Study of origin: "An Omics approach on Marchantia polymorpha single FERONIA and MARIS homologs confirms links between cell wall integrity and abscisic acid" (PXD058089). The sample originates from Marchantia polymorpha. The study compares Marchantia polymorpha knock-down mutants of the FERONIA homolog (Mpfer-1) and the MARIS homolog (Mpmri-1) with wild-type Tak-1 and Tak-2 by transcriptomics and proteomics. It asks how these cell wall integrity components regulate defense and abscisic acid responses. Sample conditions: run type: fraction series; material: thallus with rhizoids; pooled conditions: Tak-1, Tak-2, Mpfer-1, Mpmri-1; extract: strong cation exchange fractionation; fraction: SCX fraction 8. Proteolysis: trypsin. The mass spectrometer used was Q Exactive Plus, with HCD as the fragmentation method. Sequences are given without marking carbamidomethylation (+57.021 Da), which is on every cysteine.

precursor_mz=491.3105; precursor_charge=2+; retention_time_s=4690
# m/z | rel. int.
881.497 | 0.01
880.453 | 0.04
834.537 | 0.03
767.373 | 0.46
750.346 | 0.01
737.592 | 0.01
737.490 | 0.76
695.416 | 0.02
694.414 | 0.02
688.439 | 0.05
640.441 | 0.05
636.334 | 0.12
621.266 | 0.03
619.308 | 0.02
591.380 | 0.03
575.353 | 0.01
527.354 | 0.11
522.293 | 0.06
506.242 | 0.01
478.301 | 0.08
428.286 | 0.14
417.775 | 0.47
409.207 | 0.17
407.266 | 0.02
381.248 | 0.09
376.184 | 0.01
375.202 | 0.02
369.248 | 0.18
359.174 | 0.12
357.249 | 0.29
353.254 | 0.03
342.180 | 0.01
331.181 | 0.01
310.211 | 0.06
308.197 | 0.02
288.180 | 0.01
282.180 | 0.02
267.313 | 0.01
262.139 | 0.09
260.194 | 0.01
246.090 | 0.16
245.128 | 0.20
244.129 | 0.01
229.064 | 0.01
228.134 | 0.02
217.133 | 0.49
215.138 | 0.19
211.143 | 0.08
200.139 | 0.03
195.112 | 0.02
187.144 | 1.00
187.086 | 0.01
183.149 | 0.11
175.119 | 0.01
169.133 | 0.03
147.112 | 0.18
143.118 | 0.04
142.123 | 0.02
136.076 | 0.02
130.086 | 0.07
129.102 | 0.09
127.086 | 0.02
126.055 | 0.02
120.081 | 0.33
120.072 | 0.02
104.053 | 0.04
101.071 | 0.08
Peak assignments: 737.490 [y7+] | 217.133 [a2+] | 417.775 [y8++] | 120.081 [F immonium] | 357.249 [y3+] | 245.128 [b2+] | 369.248 [y7++] | 147.112 [y1+] | 428.286 [y4+] | 527.354 [y5+] | 183.149 [internal PI-CO] | 129.102 [y1-H2O+] | 381.248 [internal PIVA] | 211.143 [internal PI] | 478.301 [internal PPIVA] | 130.086 [y1-NH3+] | 310.211 [internal PIV] | 640.441 [y6+] | 834.537 [y8+] | 282.180 [internal API] | 308.197 [internal PPI] | 407.266 [internal PPIV] | 195.112 [internal PP] | 342.180 [b3+] | 260.194 [y2+] | 575.353 [internal PPIVAP]
Peptide: FPPIVAPIK (confident, 99%)
PTMs: none
Monoisotopic mass: 980.6059 Da
Share of listed intensity explained: 56%
Bonds covered: 8 of 8
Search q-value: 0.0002
Protein match: glycine--tRNA ligase (AXG93_2852s1130, A0A176WKK4)
Protein positions: 573-581
Precursor neutral mass: 980.606 Da
Apparently also in the isolation window: TLMNIFDK (2+, m/z 491.26): 215.138 [b2+] | 262.139 [y2+] | 409.207 [y3+] | 522.293 [y4+] | 636.334 [y5+] | 767.373 [y6+] | 880.453 [y7+]